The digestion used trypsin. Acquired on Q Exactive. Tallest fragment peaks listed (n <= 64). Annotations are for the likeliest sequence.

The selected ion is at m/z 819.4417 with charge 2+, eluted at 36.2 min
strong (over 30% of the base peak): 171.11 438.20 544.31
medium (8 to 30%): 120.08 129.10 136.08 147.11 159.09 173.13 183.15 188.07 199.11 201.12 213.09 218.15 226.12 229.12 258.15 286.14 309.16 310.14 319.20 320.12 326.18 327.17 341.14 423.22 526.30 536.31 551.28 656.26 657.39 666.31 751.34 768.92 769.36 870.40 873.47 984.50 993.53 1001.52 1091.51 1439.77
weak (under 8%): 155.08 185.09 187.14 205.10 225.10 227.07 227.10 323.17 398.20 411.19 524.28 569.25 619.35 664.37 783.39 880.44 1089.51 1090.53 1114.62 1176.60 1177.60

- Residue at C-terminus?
  Lysine, i.e. K.

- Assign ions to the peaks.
  147.11 -> y1 +K, 218.15 -> y2 +A, 319.20 -> y3 +T, 544.31 -> y5 +PQ, 657.39 -> y6 +I, 873.47 -> y8 +SE, 1001.52 -> y9 +Q, 1114.62 -> y10 +L, 1439.77 -> y13 +PDL, 768.92 -> y14²⁺ +P, 199.11 -> b2 +TP, 411.19 -> b4 +PD, 524.28 -> b5 +L, 129.10 -> y1-H2O, 201.12 -> y2-NH3, 526.30 -> y5-H2O, 984.50 -> y9-NH3, 619.35 -> b6-H2O, 171.11 -> a2, 309.16 -> int PQT-H2O, 310.14 -> int PPD, 327.17 -> int PQT, 398.20 -> int PQTA, 423.22 -> int PPDL

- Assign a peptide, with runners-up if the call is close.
  1. TPPDLLQSEIPQTAK | confident, 99%

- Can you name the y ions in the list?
  y1, y2, y3, y5, y6, y8, y9, y10, y13 and y14.

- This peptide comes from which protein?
  Phospho-2-dehydro-3-deoxyheptonate aldolase (AA0117_g7698, A0A177DNZ4, Alternaria alternata), residues 28 to 42.

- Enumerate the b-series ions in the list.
  b2, b4 and b5.